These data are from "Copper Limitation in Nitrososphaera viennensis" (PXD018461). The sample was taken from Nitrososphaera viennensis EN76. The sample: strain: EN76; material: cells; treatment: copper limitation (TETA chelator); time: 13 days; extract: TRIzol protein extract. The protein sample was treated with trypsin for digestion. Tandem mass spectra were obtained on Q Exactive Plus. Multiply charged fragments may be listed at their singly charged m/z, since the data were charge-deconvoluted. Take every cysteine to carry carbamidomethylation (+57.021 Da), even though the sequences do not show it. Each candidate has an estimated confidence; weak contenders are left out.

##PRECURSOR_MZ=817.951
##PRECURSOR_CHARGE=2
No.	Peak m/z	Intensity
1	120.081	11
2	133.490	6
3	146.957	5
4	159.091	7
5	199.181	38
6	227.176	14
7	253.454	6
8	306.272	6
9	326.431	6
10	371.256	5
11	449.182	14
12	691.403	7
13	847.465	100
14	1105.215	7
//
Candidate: LLFDWLPANLAFSK
Probability correct: 60%
Other contenders: none close
Assignments: imm. F = 120.08 | imm. W = 159.09 | a2 = 199.18 | b2 = 227.18 | FDW internal = 449.18 | y8 = 847.47